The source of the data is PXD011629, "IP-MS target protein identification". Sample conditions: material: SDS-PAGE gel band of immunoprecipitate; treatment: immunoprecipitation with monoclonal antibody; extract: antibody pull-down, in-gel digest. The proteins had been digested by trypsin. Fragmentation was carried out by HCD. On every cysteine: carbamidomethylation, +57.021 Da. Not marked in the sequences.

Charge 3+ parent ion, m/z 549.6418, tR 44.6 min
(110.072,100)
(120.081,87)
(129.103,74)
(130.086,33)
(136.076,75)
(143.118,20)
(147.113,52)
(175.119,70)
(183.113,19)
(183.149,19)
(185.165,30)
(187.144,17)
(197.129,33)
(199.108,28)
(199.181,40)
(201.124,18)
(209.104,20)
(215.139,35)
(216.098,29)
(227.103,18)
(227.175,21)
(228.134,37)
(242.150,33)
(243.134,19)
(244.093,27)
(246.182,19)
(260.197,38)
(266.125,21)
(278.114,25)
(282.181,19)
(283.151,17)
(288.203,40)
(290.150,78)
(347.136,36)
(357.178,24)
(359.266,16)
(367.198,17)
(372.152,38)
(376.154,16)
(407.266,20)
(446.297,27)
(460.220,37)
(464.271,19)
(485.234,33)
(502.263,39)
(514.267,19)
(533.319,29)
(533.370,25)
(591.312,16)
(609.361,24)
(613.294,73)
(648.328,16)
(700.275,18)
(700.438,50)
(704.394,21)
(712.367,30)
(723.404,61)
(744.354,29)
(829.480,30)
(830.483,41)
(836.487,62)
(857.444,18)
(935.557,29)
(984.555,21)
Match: LQDQQVVINYSIVK 99%
Molecular formula: C74H123N19O23
Mass error: -0.2 ppm
Explained intensity: 34%
Bonds covered: 12 of 13
Measured neutral mass: 1645.904 Da
Stretches of unproven order: L1-Q2
Labelled peaks: 136.076 [Y immonium], 129.103 [y1-H2O], 613.294 [b5], 836.487 [y7], 723.404 [y6], 147.113 [y1], 372.152 [int. QDQ], 215.139 [y4-NH3²⁺], 130.086 [y1-NH3], 242.150 [b2], 485.234 [b4], 712.367 [b6], 935.557 [y8], 446.297 [y4], 609.361 [y5], 357.178 [b3], 246.182 [y2], 359.266 [y3]
Probably mixed in: ELLTEFGYK, 2+, precursor 550.29. Ions: 243.134 [b2], 367.198 [y3], 514.267 [y4], 744.354 [y6], 857.444 [y7]